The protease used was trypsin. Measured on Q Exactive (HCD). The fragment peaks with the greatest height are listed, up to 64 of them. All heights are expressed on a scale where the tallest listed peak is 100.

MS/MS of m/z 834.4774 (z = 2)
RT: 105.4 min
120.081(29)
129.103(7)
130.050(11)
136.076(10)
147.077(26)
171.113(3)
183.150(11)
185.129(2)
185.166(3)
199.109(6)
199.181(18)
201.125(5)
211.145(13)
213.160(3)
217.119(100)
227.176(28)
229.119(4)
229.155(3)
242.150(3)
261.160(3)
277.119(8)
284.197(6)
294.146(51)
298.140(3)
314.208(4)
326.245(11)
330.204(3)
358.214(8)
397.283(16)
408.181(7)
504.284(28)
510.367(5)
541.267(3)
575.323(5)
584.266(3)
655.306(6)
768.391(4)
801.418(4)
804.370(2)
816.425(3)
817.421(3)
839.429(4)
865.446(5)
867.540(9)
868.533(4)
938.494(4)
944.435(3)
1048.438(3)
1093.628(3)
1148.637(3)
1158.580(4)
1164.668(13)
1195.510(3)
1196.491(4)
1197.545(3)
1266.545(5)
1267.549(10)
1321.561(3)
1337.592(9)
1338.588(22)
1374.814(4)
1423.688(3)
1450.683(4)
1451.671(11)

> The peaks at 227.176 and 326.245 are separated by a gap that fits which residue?
The spacing comes out at 99.069. That corresponds to valine (V), residue mass 99.068.

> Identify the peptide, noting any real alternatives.
1. IIVAINKDPEAPIFQ	99%

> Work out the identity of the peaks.
120.081  imm F
130.050  y_1-NH3
147.077  y_1
171.113  internal VA
183.150  internal PI-CO
185.129  internal AI
185.166  internal IV-CO
199.181  a_2
211.145  internal PI
213.160  internal IV
227.176  b_2
261.160  internal IF
277.119  y_2-NH3
284.197  internal IVA
294.146  y_2
298.140  internal PEA
326.245  b_3
358.214  internal PIF
397.283  b_4
504.284  y_4
510.367  b_5
575.323  y_5
801.418  y_7
867.540  b_8
1093.628  b_10
1158.580  y_10
1164.668  b_11
1374.814  b_13

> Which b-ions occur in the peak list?
b2, b3, b4, b5, b8, b10, b11 and b13.

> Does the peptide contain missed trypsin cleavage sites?
The peptide has 1, after K7.

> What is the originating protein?
Electron transfer flavoprotein subunit alpha (NEMVEDRAFT_v1g181047, A7RR94), residues 303 to 317.